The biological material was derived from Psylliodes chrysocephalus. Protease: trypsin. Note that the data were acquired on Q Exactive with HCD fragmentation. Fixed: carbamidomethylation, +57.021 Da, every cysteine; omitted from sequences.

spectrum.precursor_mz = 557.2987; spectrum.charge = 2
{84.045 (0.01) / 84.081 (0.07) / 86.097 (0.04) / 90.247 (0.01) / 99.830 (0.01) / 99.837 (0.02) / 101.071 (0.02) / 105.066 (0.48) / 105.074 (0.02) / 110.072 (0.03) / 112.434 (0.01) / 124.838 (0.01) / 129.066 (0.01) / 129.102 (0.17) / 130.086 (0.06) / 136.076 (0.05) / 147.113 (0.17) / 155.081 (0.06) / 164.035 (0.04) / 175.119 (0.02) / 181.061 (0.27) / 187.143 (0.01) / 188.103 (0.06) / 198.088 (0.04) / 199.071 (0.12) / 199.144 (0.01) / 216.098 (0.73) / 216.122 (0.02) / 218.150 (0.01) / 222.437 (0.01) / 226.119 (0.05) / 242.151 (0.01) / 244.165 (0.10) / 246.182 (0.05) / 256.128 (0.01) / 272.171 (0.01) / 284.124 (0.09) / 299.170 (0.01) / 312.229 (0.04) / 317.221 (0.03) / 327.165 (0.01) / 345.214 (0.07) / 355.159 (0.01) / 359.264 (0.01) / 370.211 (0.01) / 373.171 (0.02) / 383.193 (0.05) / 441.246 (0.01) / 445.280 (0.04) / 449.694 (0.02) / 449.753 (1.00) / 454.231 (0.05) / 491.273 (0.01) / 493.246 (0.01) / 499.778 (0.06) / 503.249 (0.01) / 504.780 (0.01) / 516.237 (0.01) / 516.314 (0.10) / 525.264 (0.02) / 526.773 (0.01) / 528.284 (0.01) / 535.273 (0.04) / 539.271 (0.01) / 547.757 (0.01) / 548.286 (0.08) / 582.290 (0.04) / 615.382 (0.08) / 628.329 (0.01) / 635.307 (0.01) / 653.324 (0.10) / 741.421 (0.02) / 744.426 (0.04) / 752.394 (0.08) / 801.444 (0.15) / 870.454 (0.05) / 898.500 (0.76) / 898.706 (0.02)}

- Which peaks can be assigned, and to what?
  {"imm. E-H2O": 84.045, "imm. K-NH3": 84.081, "imm. Q": 101.071, "y1-H2O": 129.102, "y1-NH3": 130.086, "y1": 147.113, "PG internal": 155.081, "a2": 188.103, "b2-H2O": 198.088, "b2-NH3": 199.071, "b2": 216.098, "QP internal": 226.119, "y2": 246.182, "PGE internal": 284.124, "VAQ internal": 299.170, "y3": 317.221, "VAQA internal": 370.211, "PGEV internal": 383.193, "y4": 445.280, "y9^2": 449.753, "PGEVA internal": 454.231, "y10-H2O^2": 504.780, "y5": 516.314, "PGEVAQ internal": 582.290, "y6": 615.382, "y7": 744.426, "y8": 801.444, "y9": 898.500}

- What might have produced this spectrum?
  SQPGEVAQAVK
Estimated confidence: 99%

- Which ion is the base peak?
  That peak, m/z 449.753, is y9^2: the last 9 residues (PGEVAQAVK), charge 2+.